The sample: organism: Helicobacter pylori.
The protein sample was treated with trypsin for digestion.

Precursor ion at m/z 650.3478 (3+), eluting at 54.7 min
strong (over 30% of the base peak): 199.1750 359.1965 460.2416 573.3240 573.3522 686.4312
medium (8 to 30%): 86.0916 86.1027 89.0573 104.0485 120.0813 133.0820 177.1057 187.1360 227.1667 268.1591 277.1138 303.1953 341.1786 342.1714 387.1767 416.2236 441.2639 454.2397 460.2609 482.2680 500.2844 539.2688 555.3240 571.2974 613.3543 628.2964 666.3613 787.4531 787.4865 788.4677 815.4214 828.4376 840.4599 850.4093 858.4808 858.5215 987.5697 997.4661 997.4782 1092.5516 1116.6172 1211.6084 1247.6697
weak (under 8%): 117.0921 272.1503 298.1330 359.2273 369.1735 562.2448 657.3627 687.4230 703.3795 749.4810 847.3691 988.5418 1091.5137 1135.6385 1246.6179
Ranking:
  LIADSIAMFEATLITPSR (firm, 99%)
Precursor mass error: -6.3 ppm; Bond coverage: 11 of 17; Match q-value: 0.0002; Residues whose order the peaks leave open: A3-S5, A7-M8, P16-R18
Peak assignments: Imm-F (120.0813) | a2 (199.1750) | b2 (227.1667) | int. FE (277.1138) | y3-H2O (341.1786) | y3-NH3 (342.1714) | y3 (359.1965) | y4 (460.2609) | b5-H2O (482.2680) | b5 (500.2844) | y5-H2O (555.3240) | y5 (573.3240) | b6 (613.3543) | b7-H2O (666.3613) | y6 (686.4312) | y6 M+1 (687.4230) | y7 (787.4531) | b8 (815.4214) | y8-H2O (840.4599) | y8 (858.5215) | y9 (987.5697) | b10 (1091.5137) | y10-H2O (1116.6172) | y11-H2O (1247.6697)